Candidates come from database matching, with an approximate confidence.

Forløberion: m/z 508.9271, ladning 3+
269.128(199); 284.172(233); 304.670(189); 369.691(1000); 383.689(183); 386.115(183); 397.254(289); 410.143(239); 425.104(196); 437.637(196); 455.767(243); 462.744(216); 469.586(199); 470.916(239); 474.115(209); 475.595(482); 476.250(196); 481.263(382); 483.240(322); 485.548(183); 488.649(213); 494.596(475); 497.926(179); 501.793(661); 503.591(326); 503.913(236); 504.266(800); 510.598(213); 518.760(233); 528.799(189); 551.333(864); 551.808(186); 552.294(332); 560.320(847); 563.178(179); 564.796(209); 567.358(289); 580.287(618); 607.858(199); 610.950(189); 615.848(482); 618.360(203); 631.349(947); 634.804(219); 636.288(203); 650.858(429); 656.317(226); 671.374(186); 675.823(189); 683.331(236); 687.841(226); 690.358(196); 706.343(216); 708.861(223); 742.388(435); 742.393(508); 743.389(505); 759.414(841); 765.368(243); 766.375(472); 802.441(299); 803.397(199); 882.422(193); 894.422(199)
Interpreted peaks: 284.17 y2, 383.69 b5++, 397.25 y3, 476.25 internal QAYL, 483.24 b7++, 552.29 a4, 560.32 y4, 580.29 b4, 631.35 y5, 742.39 y6-NH3, 759.41 y6, 766.38 b5, 894.42 b6
Candidates, best first: {"RLM[+15.9949]YWQAYLHK": 0.99}
PTMs: oxidation on M3
Precursor mass error: -7.4 ppm
Matched intensity: 28%
Bonds covered: 6 of 10
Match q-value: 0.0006
Residues the ladder does not order: R1-Y4, H10-K11

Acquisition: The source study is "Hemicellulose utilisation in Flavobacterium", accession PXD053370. Sampled organism(s): Flavobacterium sp. F52. The sample: material: whole cells; medium: minimal A medium with glucose. The protein sample was treated with trypsin for digestion. Measured on Orbitrap Fusion.